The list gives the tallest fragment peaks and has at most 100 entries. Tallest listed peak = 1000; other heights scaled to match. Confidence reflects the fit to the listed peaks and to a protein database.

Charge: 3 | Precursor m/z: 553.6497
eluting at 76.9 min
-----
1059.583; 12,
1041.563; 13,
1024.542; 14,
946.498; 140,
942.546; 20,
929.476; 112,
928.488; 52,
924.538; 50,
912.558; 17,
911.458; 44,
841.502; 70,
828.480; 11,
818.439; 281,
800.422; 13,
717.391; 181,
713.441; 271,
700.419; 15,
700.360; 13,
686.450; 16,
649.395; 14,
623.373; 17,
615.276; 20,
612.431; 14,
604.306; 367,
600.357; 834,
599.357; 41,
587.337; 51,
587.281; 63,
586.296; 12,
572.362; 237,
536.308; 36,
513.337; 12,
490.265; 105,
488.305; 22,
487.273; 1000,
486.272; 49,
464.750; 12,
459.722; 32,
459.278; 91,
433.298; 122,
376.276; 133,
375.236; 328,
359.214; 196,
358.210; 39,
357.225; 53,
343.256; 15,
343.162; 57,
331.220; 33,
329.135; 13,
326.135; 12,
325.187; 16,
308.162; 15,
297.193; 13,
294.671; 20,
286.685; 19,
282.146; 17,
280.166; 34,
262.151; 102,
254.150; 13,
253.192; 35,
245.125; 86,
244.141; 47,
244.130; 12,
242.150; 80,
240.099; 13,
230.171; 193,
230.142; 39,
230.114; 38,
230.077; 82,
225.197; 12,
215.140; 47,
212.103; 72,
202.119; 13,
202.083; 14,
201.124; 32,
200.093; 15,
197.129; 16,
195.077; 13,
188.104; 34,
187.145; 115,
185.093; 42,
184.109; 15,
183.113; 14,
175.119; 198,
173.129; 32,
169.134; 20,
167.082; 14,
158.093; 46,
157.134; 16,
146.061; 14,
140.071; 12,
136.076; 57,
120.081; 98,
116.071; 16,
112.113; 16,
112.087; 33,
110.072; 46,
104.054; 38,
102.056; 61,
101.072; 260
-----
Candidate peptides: {"[TMT6plex]-EQILQTLNDLSR": "very strong"}
Mass error: +4.3 ppm | Matched intensity: 81% | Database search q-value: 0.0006 | Stretches of unproven order: none
Fragment assignments: Q immonium at 101.072 | E immonium at 102.056 | R-NH3 immonium at 112.087 | y1-NH3 at 158.093 | int. LS-CO at 173.129 | y1 at 175.119 | int. LS-H2O at 183.113 | int. TL-CO at 187.145 | int. TL-H2O at 197.129 | int. LS at 201.124 | int. ND-CO at 202.083 | int. QT-CO at 202.119 | int. QT-H2O at 212.103 | int. TL at 215.140 | int. ND at 230.077 | int. QT at 230.114 | cleaved tag at 230.171 | int. QI at 242.150 | y2-H2O at 244.141 | y2-NH3 at 245.125 | y2 at 262.151 | a1 at 331.220 | int. LND at 343.162 | y3-H2O at 357.225 | y3-NH3 at 358.210 | b1 at 359.214 | y3 at 375.236 | a2 at 459.278 | y8-H2O 2+ at 464.750 | b2 at 487.273 | y4 at 490.265 | a3 at 572.362 | y5-H2O at 586.296 | y5-NH3 at 587.281 | b3 at 600.357 | y5 at 604.306 | y6-NH3 at 700.360 | b4 at 713.441 | y6 at 717.391 | y7-H2O at 800.422 | y7 at 818.439 | b5 at 841.502 | b6-H2O at 924.538 | y8-H2O at 928.488 | y8-NH3 at 929.476 | b6 at 942.546 | y8 at 946.498 | y9-H2O at 1041.563 | y9 at 1059.583

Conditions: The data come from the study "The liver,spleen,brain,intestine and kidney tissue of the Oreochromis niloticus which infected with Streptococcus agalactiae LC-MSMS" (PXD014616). The material is from Oreochromis niloticus niloticus. Nile tilapia were infected with a virulent Streptococcus agalactiae strain (HN016) or its attenuated passage-derived strain (YM001), alongside uninfected controls, to study how the pathogen causes acute meningitis. Host tissues were analysed by TMT-labelled quantitative proteomics with high-pH peptide fractionation. The sample: fraction: 5. Digestion of the proteins employed trypsin. Data were collected with HCD fragmentation on Q Exactive.